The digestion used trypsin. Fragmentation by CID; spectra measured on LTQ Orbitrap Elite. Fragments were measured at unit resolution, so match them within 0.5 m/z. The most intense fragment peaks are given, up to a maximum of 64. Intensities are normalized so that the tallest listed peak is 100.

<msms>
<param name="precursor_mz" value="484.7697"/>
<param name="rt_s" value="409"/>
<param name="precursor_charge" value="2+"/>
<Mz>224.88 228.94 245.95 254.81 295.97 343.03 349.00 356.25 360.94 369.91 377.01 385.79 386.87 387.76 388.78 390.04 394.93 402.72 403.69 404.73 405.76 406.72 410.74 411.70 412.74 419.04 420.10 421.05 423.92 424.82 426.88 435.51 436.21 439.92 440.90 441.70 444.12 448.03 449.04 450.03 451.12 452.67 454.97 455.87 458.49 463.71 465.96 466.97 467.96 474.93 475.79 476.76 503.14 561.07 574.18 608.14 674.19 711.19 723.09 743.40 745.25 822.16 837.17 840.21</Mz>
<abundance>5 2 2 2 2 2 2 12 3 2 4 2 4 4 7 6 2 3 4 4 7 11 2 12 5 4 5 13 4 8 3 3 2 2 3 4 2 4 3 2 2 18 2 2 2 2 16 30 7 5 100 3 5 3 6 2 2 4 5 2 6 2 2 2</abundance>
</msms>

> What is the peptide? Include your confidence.
EQHAISRK
Certainty: 0.99
Other candidates: none close

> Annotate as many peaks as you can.
  390.04 y(3)
  503.14 y(4)
  574.18 y(5)
  711.19 y(6)
  356.25 y(6)^2
  394.93 b(3)
  465.96 b(4)
  822.16 b(7)
  377.01 b(3)-18
  448.03 b(4)-18
  561.07 b(5)-18
  475.79 prec-18^2